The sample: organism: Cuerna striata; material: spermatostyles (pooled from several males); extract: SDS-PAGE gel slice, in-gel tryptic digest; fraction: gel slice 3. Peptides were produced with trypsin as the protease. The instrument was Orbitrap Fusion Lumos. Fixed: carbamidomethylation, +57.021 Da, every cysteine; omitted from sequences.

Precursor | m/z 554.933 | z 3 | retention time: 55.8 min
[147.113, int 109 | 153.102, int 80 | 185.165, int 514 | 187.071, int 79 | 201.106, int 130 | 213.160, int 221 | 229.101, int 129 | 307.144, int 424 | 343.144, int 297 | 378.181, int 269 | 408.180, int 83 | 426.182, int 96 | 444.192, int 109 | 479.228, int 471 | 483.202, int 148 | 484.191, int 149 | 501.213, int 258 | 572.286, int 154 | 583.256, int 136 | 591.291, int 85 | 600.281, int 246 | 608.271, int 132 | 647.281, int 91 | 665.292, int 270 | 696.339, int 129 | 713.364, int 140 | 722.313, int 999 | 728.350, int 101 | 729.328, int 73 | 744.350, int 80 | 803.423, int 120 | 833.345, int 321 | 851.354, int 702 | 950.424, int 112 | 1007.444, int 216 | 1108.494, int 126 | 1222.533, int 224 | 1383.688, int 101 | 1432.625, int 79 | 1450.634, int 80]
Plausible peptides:
1. VLPMNTGVEGGETACK: confident, 99%
Chemical formula: C68H115N19O25S2
Calculated mass: 1661.7753 Da
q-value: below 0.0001
Observed mass: 1661.777 Da
Residues whose order the peaks leave open: V1-L2, P3-M4
Interpreted peaks: 147.113: y1, 307.144: y2, 378.181: y3, 479.228: y4, 608.271: y5, 665.292: y6, 722.313: y7, 851.354: y8, 426.182: y8++, 950.424: y9, 1007.444: y10, 1108.494: y11, 1222.533: y12, 1450.634: y14, 213.160: b2, 713.364: b7, 647.281: y6-H2O, 833.345: y8-H2O, 1432.625: y14-H2O, 696.339: b7-NH3, 185.165: a2, 187.071: internal EG, 201.106: internal PM-CO, 229.101: internal PM, 343.144: internal PMN, 444.192: internal PMNT, 501.213: internal PMNTG, 600.281: internal PMNTGV